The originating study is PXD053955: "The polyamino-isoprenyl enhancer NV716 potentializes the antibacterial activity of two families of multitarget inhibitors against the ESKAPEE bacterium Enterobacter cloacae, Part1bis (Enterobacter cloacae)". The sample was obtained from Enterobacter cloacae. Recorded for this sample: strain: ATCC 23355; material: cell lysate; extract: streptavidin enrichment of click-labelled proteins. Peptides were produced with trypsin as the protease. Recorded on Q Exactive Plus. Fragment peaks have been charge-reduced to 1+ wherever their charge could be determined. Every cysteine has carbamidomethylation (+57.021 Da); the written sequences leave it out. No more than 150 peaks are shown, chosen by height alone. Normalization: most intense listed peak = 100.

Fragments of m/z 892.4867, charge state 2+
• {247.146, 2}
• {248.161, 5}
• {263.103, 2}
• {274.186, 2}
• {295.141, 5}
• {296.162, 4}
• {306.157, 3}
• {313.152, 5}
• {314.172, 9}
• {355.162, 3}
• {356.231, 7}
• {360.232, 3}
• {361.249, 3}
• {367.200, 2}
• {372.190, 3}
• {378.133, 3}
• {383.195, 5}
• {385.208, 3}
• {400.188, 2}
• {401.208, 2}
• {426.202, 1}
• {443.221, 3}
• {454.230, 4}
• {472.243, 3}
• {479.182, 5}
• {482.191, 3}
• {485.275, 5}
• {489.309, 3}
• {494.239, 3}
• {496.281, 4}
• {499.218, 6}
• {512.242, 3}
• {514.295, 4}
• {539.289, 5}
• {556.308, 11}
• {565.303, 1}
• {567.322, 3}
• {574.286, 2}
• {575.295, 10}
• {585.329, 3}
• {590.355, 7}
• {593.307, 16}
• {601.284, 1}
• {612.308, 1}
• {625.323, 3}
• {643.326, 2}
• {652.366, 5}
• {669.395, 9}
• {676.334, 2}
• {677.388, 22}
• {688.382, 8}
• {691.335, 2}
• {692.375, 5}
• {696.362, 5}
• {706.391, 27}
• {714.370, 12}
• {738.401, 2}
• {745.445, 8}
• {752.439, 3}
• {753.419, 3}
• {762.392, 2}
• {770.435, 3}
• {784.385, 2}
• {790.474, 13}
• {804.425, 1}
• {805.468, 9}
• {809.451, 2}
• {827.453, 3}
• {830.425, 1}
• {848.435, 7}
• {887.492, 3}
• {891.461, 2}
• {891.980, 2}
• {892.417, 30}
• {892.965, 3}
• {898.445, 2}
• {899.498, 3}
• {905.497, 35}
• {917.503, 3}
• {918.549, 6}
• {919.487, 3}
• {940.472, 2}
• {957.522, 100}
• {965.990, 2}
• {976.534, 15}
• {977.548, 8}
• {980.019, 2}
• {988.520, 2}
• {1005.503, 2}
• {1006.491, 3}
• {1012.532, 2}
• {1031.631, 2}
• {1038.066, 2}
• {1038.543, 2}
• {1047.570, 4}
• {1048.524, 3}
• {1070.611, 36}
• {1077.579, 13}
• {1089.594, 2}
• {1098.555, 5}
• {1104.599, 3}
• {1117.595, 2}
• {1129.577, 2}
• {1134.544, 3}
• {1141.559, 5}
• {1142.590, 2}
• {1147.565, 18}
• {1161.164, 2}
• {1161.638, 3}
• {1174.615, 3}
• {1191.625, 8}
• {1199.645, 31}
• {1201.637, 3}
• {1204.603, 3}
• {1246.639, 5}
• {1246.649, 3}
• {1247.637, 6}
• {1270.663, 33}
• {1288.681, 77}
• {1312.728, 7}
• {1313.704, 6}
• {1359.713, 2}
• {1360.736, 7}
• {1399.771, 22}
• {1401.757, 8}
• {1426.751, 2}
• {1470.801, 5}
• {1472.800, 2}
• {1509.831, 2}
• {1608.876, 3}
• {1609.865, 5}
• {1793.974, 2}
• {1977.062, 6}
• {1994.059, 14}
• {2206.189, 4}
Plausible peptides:
* EALASLELPDGMGLIVR 99%
Modifications: none; Elemental formula: C78H134N20O25S; Calculated monoisotopic mass: 1782.9550 Da; Precursor error: +2.2 ppm; Bond coverage: 9 of 16; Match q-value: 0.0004; Neutral mass: 1782.959 Da; Order taken from the database: E1-L3, P9-D10, G11-I15
Ions assigned:
  274.186 y2
  296.162 b3-H2O
  314.172 b3
  367.200 b4-H2O
  383.195 int LPDG
  385.208 b4
  401.208 int ASLE
  454.230 b5-H2O
  472.243 b5
  567.322 b6-H2O
  585.329 b6
  696.362 b7-H2O
  714.370 b7
  745.445 y7
  809.451 b8-H2O
  827.453 b8
  957.522 y9
  1070.611 y10
  1199.645 y11
  1312.728 y12
  1399.771 y13
  1470.801 y14
  1609.865 b16